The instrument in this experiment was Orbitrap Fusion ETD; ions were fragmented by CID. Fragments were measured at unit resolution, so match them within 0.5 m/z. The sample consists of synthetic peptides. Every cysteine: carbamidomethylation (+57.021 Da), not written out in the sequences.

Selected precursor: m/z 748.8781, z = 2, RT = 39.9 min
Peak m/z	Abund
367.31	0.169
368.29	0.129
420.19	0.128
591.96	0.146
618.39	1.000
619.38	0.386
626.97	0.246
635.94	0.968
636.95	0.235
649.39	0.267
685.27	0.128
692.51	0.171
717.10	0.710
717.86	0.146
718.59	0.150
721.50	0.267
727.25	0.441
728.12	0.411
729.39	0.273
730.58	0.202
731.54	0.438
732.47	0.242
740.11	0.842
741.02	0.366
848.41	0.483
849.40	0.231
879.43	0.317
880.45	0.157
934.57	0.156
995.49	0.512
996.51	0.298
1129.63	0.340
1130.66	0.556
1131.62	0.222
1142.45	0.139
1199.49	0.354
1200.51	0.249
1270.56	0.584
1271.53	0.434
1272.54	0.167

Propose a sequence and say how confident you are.
LIAGM[+15.9949]FTEPTSWK, probability 99%

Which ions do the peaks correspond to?
618.39: y5+, 635.94: y11++, 740.11: prec-H2O++, 1270.56: y11+, 995.49: y8+, 848.41: y7+, 1271.53: y11+ 13C, 619.38: y5+ 13C, 1199.49: y10+, 879.43: b8+, 996.51: y8+ 13C, 729.39: y6-H2O+, 649.39: b6+, 1200.51: y10+ 13C, 626.97: y11-H2O++, 849.40: y7+ 13C, 692.51: y12++, 880.45: b8+ 13C, 1142.45: y9+, 420.19: y3+

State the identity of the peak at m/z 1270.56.
m/z 1270.56 is due to y11+, that is, the last 11 residues (AGMFTEPTSWK), charge 1+.